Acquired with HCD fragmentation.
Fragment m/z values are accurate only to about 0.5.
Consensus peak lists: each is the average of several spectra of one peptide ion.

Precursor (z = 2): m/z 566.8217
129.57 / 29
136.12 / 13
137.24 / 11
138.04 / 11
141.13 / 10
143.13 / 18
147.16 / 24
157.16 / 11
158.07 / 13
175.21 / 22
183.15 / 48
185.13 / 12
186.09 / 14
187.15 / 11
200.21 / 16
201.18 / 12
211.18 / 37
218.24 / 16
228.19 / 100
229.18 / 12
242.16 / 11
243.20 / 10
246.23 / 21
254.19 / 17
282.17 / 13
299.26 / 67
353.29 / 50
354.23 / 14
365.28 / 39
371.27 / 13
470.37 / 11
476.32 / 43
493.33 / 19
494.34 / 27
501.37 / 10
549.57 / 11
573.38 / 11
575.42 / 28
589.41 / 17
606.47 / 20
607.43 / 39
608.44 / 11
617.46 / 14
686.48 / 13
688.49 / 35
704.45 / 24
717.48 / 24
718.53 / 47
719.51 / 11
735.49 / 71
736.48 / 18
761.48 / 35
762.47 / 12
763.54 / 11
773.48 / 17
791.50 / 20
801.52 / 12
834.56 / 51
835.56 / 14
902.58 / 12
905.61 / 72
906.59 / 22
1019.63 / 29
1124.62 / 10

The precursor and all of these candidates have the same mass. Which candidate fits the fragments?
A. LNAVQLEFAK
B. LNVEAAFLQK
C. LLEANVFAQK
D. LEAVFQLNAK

LNAVQLEFAK, labeled A. Count the b and y ions that match: 11 for A, 5 for B, 5 for C and 7 for D.

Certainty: very high
Peak assignments:
147.16 y1
200.21 a2 or y2-H2O
211.18 b2-NH3
218.24 y2
228.19 b2
282.17 b3-NH3
299.26 b3
365.28 y3
476.32 y4-H2O
494.34 y4
589.41 y5-H2O
607.43 y5
608.44 y5 M+1
717.48 y6-H2O
735.49 y6
736.48 y6 M+1
834.56 y7
835.56 y7 M+1
905.61 y8
906.59 y8 M+1
1019.63 y9